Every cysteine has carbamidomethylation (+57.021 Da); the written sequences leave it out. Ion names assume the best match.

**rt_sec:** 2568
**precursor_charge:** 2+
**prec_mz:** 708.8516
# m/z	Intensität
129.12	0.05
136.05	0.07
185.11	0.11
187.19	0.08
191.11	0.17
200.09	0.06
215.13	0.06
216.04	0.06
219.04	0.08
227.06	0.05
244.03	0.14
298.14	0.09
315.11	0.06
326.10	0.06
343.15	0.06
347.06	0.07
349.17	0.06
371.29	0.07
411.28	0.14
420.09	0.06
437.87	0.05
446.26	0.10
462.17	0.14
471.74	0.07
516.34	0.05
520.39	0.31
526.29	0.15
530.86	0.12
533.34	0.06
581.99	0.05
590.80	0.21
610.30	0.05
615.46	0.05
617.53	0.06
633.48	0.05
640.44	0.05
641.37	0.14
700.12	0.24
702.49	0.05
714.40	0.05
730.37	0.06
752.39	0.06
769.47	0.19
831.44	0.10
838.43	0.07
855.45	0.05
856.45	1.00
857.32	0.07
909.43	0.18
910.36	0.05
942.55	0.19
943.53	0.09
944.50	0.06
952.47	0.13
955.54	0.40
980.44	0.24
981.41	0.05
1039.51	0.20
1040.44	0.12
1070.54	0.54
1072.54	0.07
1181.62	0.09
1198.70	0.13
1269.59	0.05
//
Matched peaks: 185.11 [y1 +R(+10.01)] | 298.14 [y2 +I] | 411.28 [y3 +L] | 526.29 [y4 +D] | 641.37 [y5 +D] | 769.47 [y6 +Q] | 856.45 [y7 +S] | 955.54 [y8 +V] | 1070.54 [y9 +D] | 1198.70 [y10 +Q] | 1269.59 [y11 +A] | 219.04 [b2 +FA] | 347.06 [b3 +Q] | 462.17 [b4 +D] | 752.39 [y6-NH3] | 838.43 [y7-H2O] | 1181.62 [y10-NH3] | 590.80 [y10-H2O(2+)] | 191.11 [a2] | 533.34 [a5] | 700.12 [prec-H2O(2+)] | 857.32 [y7 M+1]
Call: FAQDVSQDDLIR(+10.01) 0.99
Modifications: a heavy SILAC label on R12 | Elemental formula: C54[13C]6H95N13[15N]4O22 | Matched intensity: 54% | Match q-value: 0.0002 | Source protein: Vacuolar-sorting protein SNF8 (SNF8, Q96H20) | Residues: 135-146 | Order not shown by the fragments: none

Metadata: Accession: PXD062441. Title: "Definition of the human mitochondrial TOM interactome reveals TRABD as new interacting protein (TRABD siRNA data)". Sample source (organism): Homo sapiens. The proteins had been digested by trypsin. Acquisition: HCD on Orbitrap Ascend. Expect fragment mass errors of up to 0.5 m/z.